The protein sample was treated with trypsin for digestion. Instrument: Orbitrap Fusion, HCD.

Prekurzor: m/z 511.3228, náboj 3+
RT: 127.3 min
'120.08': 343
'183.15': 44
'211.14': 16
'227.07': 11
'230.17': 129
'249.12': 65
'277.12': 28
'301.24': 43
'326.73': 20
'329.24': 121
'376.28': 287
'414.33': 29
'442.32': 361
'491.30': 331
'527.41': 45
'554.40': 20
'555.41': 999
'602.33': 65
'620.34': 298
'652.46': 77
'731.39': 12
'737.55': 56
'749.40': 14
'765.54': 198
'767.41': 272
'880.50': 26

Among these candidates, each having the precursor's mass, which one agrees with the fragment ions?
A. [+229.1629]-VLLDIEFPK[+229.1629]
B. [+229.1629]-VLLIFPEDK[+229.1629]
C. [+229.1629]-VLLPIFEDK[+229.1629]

C. b and y ions that find a matching peak: 4 for A, 6 for B and 10 for C.

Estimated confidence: confident
Annotated peaks:
- 376.28: y1
- 491.30: y2
- 620.34: y3
- 767.41: y4
- 880.50: y5
- 329.24: b1
- 442.32: b2
- 555.41: b3
- 652.46: b4
- 765.54: b5
- 602.33: y3-H2O
- 749.40: y4-H2O
- 301.24: a1
- 414.33: a2
- 527.41: a3
- 737.55: a5
- 183.15: int(LP-CO)
- 211.14: int(LP)
- 249.12: int(FE-CO)
- 277.12: int(FE)
- 120.08: imm(F)
- 230.17: intact tag